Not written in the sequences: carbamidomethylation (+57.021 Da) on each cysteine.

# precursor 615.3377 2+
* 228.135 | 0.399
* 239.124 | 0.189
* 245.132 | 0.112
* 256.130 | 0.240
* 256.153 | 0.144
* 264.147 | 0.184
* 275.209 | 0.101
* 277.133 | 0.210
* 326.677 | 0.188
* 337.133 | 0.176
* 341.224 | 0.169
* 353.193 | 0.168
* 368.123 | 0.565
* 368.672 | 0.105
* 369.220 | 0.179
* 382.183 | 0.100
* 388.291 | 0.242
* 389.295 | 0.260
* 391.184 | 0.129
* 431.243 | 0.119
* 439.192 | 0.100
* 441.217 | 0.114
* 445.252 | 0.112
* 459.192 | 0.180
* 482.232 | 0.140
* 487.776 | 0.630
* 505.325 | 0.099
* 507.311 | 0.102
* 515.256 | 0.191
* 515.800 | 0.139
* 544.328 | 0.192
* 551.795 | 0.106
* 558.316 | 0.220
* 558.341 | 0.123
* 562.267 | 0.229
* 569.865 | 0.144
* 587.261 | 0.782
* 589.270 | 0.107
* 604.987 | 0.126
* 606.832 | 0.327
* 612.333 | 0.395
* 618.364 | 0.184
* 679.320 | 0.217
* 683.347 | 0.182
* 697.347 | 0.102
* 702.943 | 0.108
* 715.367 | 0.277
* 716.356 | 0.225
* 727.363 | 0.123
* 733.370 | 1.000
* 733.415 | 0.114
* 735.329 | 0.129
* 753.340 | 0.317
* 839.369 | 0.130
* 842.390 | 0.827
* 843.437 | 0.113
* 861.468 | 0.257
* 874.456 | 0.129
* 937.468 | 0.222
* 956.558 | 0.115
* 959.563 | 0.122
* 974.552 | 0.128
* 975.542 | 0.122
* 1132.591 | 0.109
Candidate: [Formyl]-NLLKDDDIKK [fairly high, 90%]
Modifications: formylation on the N-terminus
Calculated mass: 1228.6663 Da
Precursor mass error: -4.4 ppm
Intensity explained: 45%
Bonds covered: 8 of 9
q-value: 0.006
Peaks accounted for: 228.135 is a2+, 256.130 is b2+, 275.209 is y2+, 341.224 is a3+, 369.220 is b3+, 388.291 is y3+, 431.243 is y7++, 487.776 is y8++, 544.328 is y9++, 606.832 is p-NH3++, 612.333 is b5+, 715.367 is y6-H2O+, 716.356 is y6-NH3+, 727.363 is b6+, 733.370 is y6+, 842.390 is b7+, 861.468 is y7+, 937.468 is b8-H2O+, 956.558 is y8-H2O+, 974.552 is y8+

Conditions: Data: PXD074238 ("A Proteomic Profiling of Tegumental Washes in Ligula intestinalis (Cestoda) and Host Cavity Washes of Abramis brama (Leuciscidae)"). Sample conditions: extract: PBS wash with protease inhibitors. Enzyme: trypsin. Note that the instrument was timsTOF Pro.